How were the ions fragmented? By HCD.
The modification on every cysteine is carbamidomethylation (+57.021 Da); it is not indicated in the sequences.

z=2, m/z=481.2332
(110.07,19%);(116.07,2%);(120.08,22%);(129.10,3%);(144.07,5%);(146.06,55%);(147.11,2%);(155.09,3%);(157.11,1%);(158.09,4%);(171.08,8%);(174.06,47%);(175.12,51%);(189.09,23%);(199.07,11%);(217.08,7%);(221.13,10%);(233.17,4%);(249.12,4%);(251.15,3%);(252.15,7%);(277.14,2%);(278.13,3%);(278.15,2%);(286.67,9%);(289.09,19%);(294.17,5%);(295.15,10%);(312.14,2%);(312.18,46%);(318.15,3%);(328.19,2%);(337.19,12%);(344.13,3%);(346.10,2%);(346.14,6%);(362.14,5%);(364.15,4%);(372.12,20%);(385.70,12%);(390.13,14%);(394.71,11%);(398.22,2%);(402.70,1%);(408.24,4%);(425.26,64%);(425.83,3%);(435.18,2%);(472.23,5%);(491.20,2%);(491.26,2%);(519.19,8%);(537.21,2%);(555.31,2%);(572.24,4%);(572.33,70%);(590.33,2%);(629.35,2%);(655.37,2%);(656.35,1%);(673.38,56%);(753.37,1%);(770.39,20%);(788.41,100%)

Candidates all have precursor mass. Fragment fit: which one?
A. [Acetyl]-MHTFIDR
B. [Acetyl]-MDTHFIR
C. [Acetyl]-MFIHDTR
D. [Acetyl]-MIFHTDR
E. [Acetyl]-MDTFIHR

E ([Acetyl]-MDTFIHR). Matches among the b and y ions: 4 for A, 10 for B, 4 for C, 4 for D and 13 for E.

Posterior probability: 99%
Peaks accounted for: 110.07 is immonium H; 120.08 is immonium F; 146.06 is a1; 157.11 is y1-18; 158.09 is y1-17; 174.06 is b1; 175.12 is y1; 189.09 is internal DT-28; 199.07 is internal DT-18; 217.08 is internal DT; 221.13 is internal TF-28; 249.12 is internal TF; 251.15 is internal IH; 278.15 is y4-17^2+; 286.67 is y4^2+; 289.09 is b2; 294.17 is y2-18; 295.15 is y2-17; 312.18 is y2; 328.19 is y5-18^2+; 337.19 is y5^2+; 346.14 is internal DTF-18; 362.14 is a3; 364.15 is internal DTF; 372.12 is b3-18; 385.70 is y6-18^2+; 390.13 is b3; 394.71 is y6^2+; 398.22 is internal FIH; 408.24 is y3-17; 425.26 is y3; 472.23 is parent-18^2+; 519.19 is b4-18; 537.21 is b4; 555.31 is y4-17; 572.33 is y4; 655.37 is y5-18; 656.35 is y5-17; 673.38 is y5; 770.39 is y6-18; 788.41 is y6